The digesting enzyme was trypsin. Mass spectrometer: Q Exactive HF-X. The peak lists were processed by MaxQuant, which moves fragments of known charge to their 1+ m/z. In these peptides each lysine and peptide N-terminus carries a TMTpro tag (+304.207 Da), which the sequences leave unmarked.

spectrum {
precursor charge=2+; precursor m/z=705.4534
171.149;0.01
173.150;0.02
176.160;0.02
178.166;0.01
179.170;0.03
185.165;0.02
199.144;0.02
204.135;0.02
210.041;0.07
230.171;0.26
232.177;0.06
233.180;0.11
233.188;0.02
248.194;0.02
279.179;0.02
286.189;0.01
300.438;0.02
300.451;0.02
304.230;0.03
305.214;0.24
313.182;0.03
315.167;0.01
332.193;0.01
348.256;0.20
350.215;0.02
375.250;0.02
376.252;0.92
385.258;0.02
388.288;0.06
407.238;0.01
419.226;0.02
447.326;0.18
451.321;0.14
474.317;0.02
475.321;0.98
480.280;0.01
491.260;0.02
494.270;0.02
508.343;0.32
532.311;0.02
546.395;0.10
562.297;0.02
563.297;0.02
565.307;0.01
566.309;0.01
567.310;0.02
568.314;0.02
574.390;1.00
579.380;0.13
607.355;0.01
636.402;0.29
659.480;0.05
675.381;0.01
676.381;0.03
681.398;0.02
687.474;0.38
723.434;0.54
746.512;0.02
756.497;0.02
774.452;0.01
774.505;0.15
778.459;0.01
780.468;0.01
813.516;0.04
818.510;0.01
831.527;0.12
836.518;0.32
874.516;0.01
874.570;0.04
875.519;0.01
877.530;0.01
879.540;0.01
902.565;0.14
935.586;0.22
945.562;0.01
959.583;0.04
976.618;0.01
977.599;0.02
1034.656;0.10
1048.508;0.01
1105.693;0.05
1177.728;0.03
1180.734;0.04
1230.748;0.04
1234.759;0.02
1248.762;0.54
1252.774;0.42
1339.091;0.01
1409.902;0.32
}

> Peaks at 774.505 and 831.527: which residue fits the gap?
The step is 57.022; glycine (G) has residue mass 57.021 and matches it.

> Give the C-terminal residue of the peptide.
K (lysine).

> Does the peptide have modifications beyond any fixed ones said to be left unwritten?
Modifications to report: none.

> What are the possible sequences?
AVVISGAGK
ID confidence: 99%

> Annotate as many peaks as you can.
[(171.149, "int VV-CO"), (199.144, "int VV"), (305.214, "intact tag"), (348.256, "a1"), (376.252, "b1"), (447.326, "a2"), (451.321, "y1"), (475.321, "b2"), (508.343, "y2"), (546.395, "a3"), (574.390, "b3"), (579.380, "y3"), (636.402, "y4"), (659.480, "a4"), (687.474, "b4"), (723.434, "y5"), (746.512, "a5"), (756.497, "b5-H2O"), (774.505, "b5"), (813.516, "b6-H2O"), (818.510, "y6-H2O"), (831.527, "b6"), (836.518, "y6"), (874.570, "a7"), (902.565, "b7"), (935.586, "y7"), (959.583, "b8"), (1034.656, "y8"), (1409.902, "prec")]